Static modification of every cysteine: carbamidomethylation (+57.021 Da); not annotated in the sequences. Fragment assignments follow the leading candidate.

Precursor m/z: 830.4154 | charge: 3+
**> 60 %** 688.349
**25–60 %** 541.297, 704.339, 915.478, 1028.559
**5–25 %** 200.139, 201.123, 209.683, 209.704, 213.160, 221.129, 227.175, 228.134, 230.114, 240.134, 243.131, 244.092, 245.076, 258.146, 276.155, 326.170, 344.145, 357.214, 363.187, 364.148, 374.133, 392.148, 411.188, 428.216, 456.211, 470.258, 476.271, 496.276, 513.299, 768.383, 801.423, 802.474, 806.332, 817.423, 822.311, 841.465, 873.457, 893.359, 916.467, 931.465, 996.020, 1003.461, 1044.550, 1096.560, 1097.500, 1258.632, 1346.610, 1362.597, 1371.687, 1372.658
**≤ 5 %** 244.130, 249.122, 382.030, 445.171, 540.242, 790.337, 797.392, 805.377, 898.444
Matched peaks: 276.155 = y2, 363.187 = y3, 476.271 = y4, 688.349 = y6, 915.478 = y8, 1028.559 = y9, 1371.687 = y12, 227.175 = b2, 470.258 = b4, 541.297 = b5, 1362.597 = b12, 258.146 = y2-H2O, 898.444 = y8-NH3, 513.299 = a5, 200.139 = int. LN-CO, 201.123 = int. LS, 213.160 = int. VL, 228.134 = int. LN, 243.131 = int. IE, 244.092 = int. EN, 245.076 = int. ED, 326.170 = int. IPD, 344.145 = int. VED, 428.216 = int. IENA
Proposed peptide: IIENAP[+15.9949]YDSVEDVLNIPDLSEK (0.60)
Precursor neutral mass: 2488.224 Da

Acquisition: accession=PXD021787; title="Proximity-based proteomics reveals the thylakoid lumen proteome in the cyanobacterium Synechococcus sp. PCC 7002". Species in the dataset: Synechococcus sp. and Picosynechococcus sp. PCC 7002. Sample conditions: strain: PCC 7002; material: cells; medium: A+ medium, 37 °C, continuous light; treatment: biotin-phenol 2.5 mM 30 min then H2O2 10 mM 1 min (APEX2 labelling); extract: streptavidin enrichment of biotinylated proteins, on-bead trypsin digest. Proteolytic enzyme: trypsin. The instrument in this experiment was Q Exactive HF-X. Fragments with a clear isotope pattern were recalculated as singly charged ions.